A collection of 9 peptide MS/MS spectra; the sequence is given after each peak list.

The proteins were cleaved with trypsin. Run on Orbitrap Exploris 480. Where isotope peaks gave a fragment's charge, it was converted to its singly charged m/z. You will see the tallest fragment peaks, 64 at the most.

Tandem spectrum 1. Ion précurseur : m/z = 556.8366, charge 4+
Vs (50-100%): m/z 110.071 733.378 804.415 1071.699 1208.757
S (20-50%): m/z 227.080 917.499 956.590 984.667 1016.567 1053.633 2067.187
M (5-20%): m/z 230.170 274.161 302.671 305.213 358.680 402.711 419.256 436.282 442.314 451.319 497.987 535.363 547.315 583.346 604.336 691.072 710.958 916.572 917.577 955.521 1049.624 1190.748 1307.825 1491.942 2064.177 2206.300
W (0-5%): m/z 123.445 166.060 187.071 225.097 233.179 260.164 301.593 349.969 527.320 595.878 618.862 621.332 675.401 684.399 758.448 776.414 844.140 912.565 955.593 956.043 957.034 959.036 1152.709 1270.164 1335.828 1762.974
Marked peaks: immonium H 110.07, GE internal 187.07, HS internal 225.10, cleaved tag 305.21, b1+ 419.26, y2++ 442.31, y1+ 451.32, y8+++ 497.99, b2+ 547.32, y5-H2O++ 595.88, b3+ 604.34, y7++ 710.96, b4+ 733.38, HSTK(tmtpro) internal 758.45, b5+ 804.42, b6+ 917.50, y3+ 984.67, b7+ 1016.57, y4+ 1071.70, y5-H2O+ 1190.75, y5+ 1208.76, y6+ 1307.83, y8+ 1491.94
Call: (tmtpro)-NQGEALVHSTK(tmtpro)K(tmtpro), high
Backbone bonds with an ion: 11 of 11

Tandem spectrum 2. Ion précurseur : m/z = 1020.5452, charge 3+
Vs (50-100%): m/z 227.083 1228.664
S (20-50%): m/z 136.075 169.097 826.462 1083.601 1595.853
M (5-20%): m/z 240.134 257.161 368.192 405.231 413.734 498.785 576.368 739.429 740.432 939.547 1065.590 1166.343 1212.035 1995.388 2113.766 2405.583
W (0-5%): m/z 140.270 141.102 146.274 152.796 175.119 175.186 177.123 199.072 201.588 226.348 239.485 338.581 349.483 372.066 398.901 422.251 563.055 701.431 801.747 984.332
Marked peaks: immonium Y 136.08, AP-CO internal 141.10, AP internal 169.10, y1+ 175.12, APA internal 240.13, PAAQ internal 368.19, b3+ 576.37, y6+ 701.43, b4+ 739.43, b5+ 826.46, b6+ 939.55, b8-H2O+ 1065.59, b8+ 1083.60, y11+ 1228.66, y15+ 1595.85
Call: (tmtpro)-GLTYSIGSYFAPAAQPGPFELALQTR, fairly high
Backbone bonds with an ion: 9 of 25

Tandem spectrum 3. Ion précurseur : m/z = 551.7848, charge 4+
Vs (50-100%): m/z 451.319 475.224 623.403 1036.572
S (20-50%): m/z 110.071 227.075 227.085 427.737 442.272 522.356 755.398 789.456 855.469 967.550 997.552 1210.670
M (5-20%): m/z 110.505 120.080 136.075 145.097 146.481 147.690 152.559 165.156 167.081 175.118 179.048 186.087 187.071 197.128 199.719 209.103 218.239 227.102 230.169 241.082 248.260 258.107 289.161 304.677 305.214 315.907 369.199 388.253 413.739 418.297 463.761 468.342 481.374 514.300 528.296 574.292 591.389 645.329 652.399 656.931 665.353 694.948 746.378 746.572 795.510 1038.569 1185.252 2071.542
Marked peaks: immonium H 110.07, immonium F 120.08, immonium Y 136.08, y1+ 175.12, y2+ 289.16, cleaved tag 305.21, b5++ 463.76, y4+ 475.22, y5+ 574.29, y6+ 645.33, b3+ 652.40, b9++ 665.35, y7+ 746.38, b4+ 789.46, b6+ 997.55
Call: (tmtpro)-YLAHHAFANETAVGENR, high
Backbone bonds with an ion: 11 of 16

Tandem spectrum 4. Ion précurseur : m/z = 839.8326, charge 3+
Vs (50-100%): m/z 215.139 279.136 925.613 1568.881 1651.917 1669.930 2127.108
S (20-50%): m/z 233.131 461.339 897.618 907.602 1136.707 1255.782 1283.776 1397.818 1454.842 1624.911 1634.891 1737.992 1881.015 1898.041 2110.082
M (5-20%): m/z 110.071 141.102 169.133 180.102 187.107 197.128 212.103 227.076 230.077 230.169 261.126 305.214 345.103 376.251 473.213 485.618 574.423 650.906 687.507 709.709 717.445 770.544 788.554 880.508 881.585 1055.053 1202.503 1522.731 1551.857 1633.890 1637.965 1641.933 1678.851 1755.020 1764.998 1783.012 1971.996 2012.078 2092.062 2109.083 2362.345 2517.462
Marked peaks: cleaved tag 305.21, b1+ 376.25, a2+ 461.34, a3+ 574.42, b4+ 717.45, b5+ 880.51, y9+ 1637.97, y10-H2O+ 1783.01, y11-H2O+ 1898.04, prec+ 2517.46
Call: (tmtpro)-AILDYPQVDSDLK(tmtpro)K(tmtpro), fairly high
Backbone bonds with an ion: 3 of 13

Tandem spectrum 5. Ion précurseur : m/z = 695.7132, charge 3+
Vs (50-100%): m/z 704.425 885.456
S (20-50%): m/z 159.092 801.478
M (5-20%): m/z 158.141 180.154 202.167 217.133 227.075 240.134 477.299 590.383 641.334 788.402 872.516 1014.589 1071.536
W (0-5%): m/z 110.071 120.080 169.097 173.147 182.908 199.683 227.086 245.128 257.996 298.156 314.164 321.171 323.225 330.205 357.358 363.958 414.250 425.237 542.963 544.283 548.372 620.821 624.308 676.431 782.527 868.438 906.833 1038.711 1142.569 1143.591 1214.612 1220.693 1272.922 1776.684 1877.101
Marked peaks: immonium F 120.08, immonium W 159.09, PA internal 169.10, PF-CO internal 217.13, PAA internal 240.13, PF internal 245.13, y6++ 321.17, b2+ 477.30, y5+ 544.28, b3+ 590.38, y6-NH3+ 624.31, y6+ 641.33, a4+ 676.43, b4+ 704.43, y7+ 788.40, b5+ 801.48, y8-NH3+ 868.44, b6+ 872.52, y8+ 885.46, b8+ 1014.59, y9+ 1071.54, y10+ 1142.57
Call: (tmtpro)-TALNPAAAWPFPTGNRP, high
Backbone bonds with an ion: 11 of 16

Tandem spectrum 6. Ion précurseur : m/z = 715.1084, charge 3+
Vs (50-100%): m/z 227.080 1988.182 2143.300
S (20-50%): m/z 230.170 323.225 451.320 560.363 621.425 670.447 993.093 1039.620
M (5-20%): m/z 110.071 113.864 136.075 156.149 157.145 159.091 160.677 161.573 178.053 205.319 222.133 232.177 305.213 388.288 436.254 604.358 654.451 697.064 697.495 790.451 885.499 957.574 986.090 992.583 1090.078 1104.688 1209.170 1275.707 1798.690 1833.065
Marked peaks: cleaved tag 305.21, b1+ 436.25, y1+ 451.32, b6++ 604.36, y3+ 621.43, b10++ 790.45, b4+ 1039.62, y8+ 1104.69, prec+ 2143.30
Call: (tmtpro)-MNGK(tmtpro)PATTIGIK(tmtpro), high
Backbone bonds with an ion: 6 of 11

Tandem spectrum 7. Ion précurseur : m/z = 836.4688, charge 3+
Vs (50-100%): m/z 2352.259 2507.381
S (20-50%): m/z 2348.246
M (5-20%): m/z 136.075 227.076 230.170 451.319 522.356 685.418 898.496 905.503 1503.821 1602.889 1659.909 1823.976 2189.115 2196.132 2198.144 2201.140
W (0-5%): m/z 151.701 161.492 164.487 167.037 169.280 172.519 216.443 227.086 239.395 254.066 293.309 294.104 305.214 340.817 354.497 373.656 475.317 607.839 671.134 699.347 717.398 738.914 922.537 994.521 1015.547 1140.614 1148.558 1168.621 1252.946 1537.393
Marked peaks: immonium Y 136.08, cleaved tag 305.21, y1+ 451.32, b2+ 475.32, y2+ 522.36, y3+ 685.42, y5+ 905.50, b6+ 922.54, b13+ 1503.82, b14+ 1602.89, b15+ 1659.91, prec+ 2507.38
Call: (tmtpro)-LGYAGRPASASPAVGYYAK(tmtpro), fairly high
Backbone bonds with an ion: 8 of 18

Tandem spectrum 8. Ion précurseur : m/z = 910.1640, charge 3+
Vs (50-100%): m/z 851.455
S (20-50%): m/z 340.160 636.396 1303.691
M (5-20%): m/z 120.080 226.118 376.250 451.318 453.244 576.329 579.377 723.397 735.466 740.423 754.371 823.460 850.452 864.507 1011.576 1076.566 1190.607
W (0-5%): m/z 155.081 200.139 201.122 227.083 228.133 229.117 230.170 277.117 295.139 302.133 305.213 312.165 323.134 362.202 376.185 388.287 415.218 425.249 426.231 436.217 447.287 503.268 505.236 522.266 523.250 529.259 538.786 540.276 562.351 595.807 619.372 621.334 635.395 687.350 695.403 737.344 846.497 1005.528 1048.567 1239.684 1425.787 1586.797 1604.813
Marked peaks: immonium F 120.08, PG internal 155.08, NI-CO internal 200.14, IS internal 201.12, QP internal 226.12, NI internal 228.13, DL internal 229.12, EF internal 277.12, SVD internal 302.13, cleaved tag 305.21, PGAN internal 340.16, DLF internal 376.19, b1+ 376.25, ISVD internal 415.22, b2+ 447.29, y1+ 451.32, PGANI internal 453.24, PGANIS internal 540.28, y2-NH3+ 562.35, b3+ 576.33, y2+ 579.38, y3-NH3+ 619.37, y3+ 636.40, a4+ 695.40, b4+ 723.40, y4+ 735.47, a5+ 823.46, y5-H2O+ 846.50, b5+ 851.46, y5+ 864.51, b7+ 1005.53, y6+ 1011.58, a8+ 1048.57, b8+ 1076.57, b9+ 1190.61, y8+ 1239.68, b10+ 1303.69, y10+ 1425.79, b13-H2O+ 1586.80, b13+ 1604.81
Call: (tmtpro)-AAEFQPGANISVDLFEVGQK(tmtpro), high
Backbone bonds with an ion: 17 of 19

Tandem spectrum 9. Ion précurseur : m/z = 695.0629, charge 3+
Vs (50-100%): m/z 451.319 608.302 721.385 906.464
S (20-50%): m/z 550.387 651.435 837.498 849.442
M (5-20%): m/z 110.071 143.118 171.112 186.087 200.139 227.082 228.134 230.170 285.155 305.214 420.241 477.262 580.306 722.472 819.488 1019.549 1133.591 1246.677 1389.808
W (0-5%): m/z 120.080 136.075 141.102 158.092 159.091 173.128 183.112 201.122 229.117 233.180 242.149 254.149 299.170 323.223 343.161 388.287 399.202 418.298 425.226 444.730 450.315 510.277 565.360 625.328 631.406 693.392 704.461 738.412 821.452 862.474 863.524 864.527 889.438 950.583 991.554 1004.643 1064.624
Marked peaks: GI-CO internal 143.12, QG-CO internal 158.09, GI internal 171.11, TV-CO internal 173.13, TV-H2O internal 183.11, QG internal 186.09, IN-CO internal 200.14, TV internal 201.12, IN internal 228.13, ID internal 229.12, LQ internal 242.15, GIN internal 285.16, LQG internal 299.17, cleaved tag 305.21, NID internal 343.16, b1+ 420.24, y1+ 451.32, b2+ 477.26, y2+ 550.39, a3+ 580.31, b3+ 608.30, y3+ 651.44, a4+ 693.39, y4-H2O+ 704.46, b4+ 721.39, y4+ 722.47, y5-H2O+ 819.49, a5+ 821.45, y5+ 837.50, b5+ 849.44, b6-NH3+ 889.44, b6+ 906.46, y6+ 950.58, a7+ 991.55, b7+ 1019.55, y7+ 1064.62, b8+ 1133.59, b9+ 1246.68
Call: (tmtpro)-DGMLQGINIDATVK(tmtpro), high
Backbone bonds with an ion: 13 of 13